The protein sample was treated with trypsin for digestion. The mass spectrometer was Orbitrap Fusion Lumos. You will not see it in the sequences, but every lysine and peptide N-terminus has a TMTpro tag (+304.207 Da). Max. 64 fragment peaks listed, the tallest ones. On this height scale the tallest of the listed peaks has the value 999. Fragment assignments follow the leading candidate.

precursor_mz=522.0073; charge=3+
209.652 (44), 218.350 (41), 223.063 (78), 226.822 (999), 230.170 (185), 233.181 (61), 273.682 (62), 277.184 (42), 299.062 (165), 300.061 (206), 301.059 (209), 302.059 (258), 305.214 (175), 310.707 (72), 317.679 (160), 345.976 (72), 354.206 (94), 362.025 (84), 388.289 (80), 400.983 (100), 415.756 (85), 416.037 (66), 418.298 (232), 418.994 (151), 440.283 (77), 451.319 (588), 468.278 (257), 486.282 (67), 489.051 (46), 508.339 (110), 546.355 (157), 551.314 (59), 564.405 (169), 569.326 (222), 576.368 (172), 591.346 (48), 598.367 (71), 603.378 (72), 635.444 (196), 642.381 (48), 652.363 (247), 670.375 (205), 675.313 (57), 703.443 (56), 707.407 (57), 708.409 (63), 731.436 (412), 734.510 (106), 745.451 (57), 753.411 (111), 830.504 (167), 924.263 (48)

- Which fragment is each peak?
    451.319 y1
  564.405 y2
  635.444 y3
  734.510 y4
  418.298 b1
  546.355 b2
  603.378 b3
  731.436 b4
  830.504 b5
  703.443 a4
  305.214 intact tag

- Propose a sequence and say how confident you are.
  {"IQGQVVALK": "near certain, 99%"}

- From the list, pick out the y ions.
  y1, y2, y3 and y4.

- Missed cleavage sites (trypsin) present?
  None were missed.